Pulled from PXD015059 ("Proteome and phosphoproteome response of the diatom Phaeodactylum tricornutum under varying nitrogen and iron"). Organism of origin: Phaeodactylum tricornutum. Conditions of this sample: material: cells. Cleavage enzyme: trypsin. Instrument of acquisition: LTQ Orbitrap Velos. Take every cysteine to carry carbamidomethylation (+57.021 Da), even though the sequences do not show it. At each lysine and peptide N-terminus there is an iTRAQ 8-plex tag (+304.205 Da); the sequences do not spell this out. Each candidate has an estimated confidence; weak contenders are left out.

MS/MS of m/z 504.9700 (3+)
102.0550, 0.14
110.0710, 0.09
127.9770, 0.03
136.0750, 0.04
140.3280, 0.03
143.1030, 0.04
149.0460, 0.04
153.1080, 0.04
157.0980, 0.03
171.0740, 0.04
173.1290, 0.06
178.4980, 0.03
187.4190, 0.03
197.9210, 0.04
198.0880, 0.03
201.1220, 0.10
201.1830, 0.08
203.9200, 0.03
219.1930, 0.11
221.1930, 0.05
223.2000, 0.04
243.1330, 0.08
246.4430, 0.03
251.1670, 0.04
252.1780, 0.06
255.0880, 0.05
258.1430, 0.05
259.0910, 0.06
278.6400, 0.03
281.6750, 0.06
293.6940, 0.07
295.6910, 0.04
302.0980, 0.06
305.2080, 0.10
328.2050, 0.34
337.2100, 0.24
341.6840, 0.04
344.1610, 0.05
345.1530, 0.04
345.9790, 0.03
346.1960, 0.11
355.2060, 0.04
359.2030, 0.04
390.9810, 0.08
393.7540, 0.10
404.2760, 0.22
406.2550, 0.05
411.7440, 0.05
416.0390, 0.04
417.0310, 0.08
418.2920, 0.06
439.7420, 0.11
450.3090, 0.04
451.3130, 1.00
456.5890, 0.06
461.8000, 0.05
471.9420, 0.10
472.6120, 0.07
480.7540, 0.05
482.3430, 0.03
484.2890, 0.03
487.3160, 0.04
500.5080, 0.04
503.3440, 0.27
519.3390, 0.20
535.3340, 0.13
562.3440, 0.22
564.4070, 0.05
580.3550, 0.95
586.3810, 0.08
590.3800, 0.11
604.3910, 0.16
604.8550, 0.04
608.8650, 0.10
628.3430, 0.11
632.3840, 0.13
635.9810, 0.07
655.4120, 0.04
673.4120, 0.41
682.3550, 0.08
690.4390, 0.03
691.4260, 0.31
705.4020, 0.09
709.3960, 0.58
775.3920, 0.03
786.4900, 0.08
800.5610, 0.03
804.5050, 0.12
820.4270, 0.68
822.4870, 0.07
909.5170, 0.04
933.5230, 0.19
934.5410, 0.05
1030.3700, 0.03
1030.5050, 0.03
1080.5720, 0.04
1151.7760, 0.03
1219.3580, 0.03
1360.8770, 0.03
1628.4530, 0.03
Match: VVTSIEQ[+0.9840]K [99%]
Modified residues: deamidation on Q7; Formula: C53[13C]14H117N15[15N]2O21; Theoretical neutral mass: 1511.9020 Da; Backbone bonds with an ion: 7 of 7; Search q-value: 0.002; Protein: 14-3-3 domain-containing protein (PTTT1_LOCUS22223, A0A8J9X2B9); Measured neutral mass: 1511.888 Da
Fragment ions:
ion	m/z
y1+	451.3130
y2+	580.3550
y3+	709.3960
y3++	355.2060
y4+	822.4870
y4++	411.7440
y5+	909.5170
b1+	404.2760
b2+	503.3440
b3+	604.3910
b4+	691.4260
b5+	804.5050
y2-H2O+	562.3440
y3-H2O++	346.1960
b3-H2O+	586.3810
b4-H2O+	673.4120
b5-H2O+	786.4900
int VT	201.1220
int IE	243.1330
int EQ[+0.9840]	259.0910
immonium E	102.0550
tag ion	305.2080